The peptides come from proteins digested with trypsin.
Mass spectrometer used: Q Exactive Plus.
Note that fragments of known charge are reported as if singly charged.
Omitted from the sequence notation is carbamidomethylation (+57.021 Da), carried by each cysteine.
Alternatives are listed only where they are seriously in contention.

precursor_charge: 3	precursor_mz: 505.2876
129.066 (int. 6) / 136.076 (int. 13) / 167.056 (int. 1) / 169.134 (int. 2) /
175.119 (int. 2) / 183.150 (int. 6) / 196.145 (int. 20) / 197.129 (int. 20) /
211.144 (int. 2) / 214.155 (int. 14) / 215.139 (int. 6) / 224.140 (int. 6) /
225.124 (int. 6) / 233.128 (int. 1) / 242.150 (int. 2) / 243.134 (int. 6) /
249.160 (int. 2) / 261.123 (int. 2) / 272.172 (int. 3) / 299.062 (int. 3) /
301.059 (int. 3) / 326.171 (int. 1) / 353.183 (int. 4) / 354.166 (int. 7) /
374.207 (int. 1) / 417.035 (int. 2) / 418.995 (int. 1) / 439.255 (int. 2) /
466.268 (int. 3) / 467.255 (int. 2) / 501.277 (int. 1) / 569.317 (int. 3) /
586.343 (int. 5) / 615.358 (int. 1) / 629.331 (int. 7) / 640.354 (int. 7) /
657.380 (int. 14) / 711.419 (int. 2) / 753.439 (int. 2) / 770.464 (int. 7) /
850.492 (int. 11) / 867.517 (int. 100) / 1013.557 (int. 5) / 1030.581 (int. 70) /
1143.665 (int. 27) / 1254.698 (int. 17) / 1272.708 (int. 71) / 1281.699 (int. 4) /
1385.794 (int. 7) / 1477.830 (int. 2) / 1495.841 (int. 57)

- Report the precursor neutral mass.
  Evaluating 3 × (m/z − 1.00728) gives 1512.841 Da.

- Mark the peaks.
  129.066  int(AG)
136.076  imm. Y
175.119  y1
183.150  int(PI-CO)
211.144  int(PI)
214.155  a2
215.139  int(IE-CO)
224.140  b2-H2O
225.124  b2-NH3
233.128  int(YP-CO)
242.150  b2
243.134  int(IE)
261.123  int(YP)
272.172  y2
353.183  b3-H2O
354.166  b3-NH3
374.207  int(IYP)
466.268  b4-H2O
467.255  b4-NH3
569.317  y5-NH3
586.343  y5
629.331  b5-H2O
640.354  y6-NH3
657.380  y6
753.439  y7-NH3
770.464  y7
850.492  y8-NH3
867.517  y8
1013.557  y9-NH3
1030.581  y9
1143.665  y10
1254.698  y11-H2O
1272.708  y11
1385.794  y12

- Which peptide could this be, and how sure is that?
  QIEIYPIAGTRPR (very strong, 99%)

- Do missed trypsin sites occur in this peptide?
  None were missed.

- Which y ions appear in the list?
  y1, y2, y5, y6, y7, y8, y9, y10, y11 and y12.

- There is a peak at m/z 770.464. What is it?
  m/z 770.464 is y7: the last 7 residues (IAGTRPR), charge 1+.

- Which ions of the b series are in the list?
  b2.